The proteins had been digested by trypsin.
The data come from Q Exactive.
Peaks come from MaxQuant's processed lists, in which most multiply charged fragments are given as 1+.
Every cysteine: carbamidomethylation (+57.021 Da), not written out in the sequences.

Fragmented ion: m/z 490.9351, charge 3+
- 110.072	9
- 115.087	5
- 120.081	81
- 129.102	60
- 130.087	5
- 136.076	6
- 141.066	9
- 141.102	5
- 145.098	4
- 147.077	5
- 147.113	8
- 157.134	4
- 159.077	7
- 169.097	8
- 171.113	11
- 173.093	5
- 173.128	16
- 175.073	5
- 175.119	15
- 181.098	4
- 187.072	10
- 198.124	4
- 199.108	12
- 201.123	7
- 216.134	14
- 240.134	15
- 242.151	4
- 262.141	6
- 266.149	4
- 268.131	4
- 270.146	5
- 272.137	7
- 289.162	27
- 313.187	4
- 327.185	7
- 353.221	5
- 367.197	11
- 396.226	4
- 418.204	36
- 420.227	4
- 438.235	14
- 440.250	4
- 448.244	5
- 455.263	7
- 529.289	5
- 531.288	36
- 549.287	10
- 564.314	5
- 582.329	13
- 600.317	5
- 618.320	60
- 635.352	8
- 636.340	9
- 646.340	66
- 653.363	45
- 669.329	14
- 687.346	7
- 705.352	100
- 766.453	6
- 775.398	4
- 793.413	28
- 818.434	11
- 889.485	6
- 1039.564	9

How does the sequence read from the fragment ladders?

With m/z 490.9351 and charge 3+, the precursor has a neutral mass of 1469.783 Da.

Here is the y series, read from the C-terminus and starting from water plus a proton (19.018):
y1 175.119: +156.101 = R
y2 289.162: +114.043 = N
y3 418.204: +129.042 = E
y4 531.288: +113.084 = L/I
y5 618.320: +87.032 = S
y6 705.352: +87.032 = S
y7 818.434: +113.082 = L/I
y8 889.485: +71.051 = A
From: last y ion; to: whole peptide (MH+); difference: 581.31 = a gap, not read here

We read the b series from the N-terminus, starting from a proton (1.007):
b2 216.134: +215.127 = possibly K + S
b3 313.187: +97.053 = P
b(n) 582.329: +269.142 = a gap, not read here
b(n) 653.363: +71.034 = A
b(n) 766.453: +113.090 = L/I

Together the steps give <gap 215.127>P<gap 269.142>ALSSLENR, with each open stretch written as its mass. Each L may be isoleucine.

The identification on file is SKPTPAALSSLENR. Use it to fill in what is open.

215.127 Da is SK, whose residues add up to 215.127.
269.142 Da is TPA, whose residues add up to 269.138.
Its calculated mass is 1469.784 Da, and the precursor gives 1469.783.

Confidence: 0.98
Assigned peaks:
mz,ion
141.102,int(PA-CO)
147.077,int(SS-CO)
169.097,int(PA)
173.128,int(LS-CO)
175.073,int(SS)
175.119,y1
198.124,b2-H2O
199.108,b2-NH3
201.123,int(LS)
216.134,b2
240.134,int(PAA)
266.149,y4^2
270.146,int(TPA)
272.137,y2-NH3
289.162,y2
313.187,b3
327.185,b7^2
353.221,int(PAAL)
367.197,int(PTPA)
396.226,b4-H2O
418.204,y3
438.235,int(PTPAA)
440.250,int(PAALS)
529.289,y10^2
531.288,y4
564.314,b6-H2O
582.329,b6
600.317,y5-H2O
618.320,y5
635.352,b7-H2O
636.340,b7-NH3
653.363,b7
687.346,y6-H2O
705.352,y6
766.453,b8
818.434,y7
889.485,y8
1039.564,y10-H2O